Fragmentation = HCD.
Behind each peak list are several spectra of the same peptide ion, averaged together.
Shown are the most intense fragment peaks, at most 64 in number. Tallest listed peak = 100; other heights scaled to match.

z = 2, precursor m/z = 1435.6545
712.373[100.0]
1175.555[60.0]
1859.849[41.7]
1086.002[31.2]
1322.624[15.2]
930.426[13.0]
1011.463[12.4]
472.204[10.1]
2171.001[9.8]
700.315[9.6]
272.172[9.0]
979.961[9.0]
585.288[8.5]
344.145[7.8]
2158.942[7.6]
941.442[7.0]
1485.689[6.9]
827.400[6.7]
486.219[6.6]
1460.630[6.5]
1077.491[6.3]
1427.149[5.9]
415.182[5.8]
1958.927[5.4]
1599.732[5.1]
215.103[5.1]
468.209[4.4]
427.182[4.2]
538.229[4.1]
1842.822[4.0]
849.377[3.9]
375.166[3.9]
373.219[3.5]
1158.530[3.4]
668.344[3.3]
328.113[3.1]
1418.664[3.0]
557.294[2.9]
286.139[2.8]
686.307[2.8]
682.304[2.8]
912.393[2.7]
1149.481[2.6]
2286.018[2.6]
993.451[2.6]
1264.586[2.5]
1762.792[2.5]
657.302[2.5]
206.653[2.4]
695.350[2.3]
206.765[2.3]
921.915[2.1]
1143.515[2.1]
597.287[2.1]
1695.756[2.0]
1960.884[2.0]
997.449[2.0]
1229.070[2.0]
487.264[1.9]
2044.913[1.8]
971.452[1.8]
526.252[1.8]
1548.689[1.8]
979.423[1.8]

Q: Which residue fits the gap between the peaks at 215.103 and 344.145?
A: The spacing comes out at 129.042. That corresponds to glutamate (E), residue mass 129.043.

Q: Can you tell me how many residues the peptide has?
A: Its length is 25 residues.

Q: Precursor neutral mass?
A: M = (m/z − 1.00728) × 2 = 2869.294 Da.

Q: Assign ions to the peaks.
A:
- y2 +PR, 272.172
- y3 +T, 373.219
- y4 +N, 487.264
- y6 +PQ, 712.373
- y7 +D, 827.400
- y8 +N, 941.442
- y10 +PH, 1175.555
- y11 +F, 1322.624
- y12 +Y, 1485.689
- y13 +N, 1599.732
- y14 +Y, 1762.792
- y15 +P, 1859.849
- y15 2+, 930.426
- y16 +V, 1958.927
- y16 2+, 979.961
- y18 +PD, 2171.001
- y18 2+, 1086.002
- y19 +D, 2286.018
- y19 2+, 1143.515
- b2 +DV, 215.103
- b3 +E, 344.145
- b4 +A, 415.182
- b5 +G, 472.204
- b6 +L, 585.288
- b7 +D, 700.315
- b9 +PD, 912.393
- b10 +V, 1011.463
- b14, 1548.689
- b15 +F, 1695.756
- b19, 2158.942
- y6-NH3, 695.350
- y10-NH3, 1158.530
- y15-NH3, 1842.822
- y15-NH3 2+, 921.915
- y16-NH3 2+, 971.452
- y18-NH3 2+, 1077.491
- b7-H2O, 682.304
- b10-H2O, 993.451
- a6, 557.294
- parent-NH3 2+, 1427.149
- internal GLD, 286.139
- internal DPD, 328.113
- internal PYN, 375.166
- internal DPDV, 427.182
- internal PYNY, 538.229
- internal PDVPYN, 686.307

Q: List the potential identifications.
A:
1) DVEAGLDPDVPYNYFPHNDPQNTPR - 0.99

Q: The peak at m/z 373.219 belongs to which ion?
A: For m/z 373.219, the assignment is y3: the last 3 residues (TPR), charge 1+.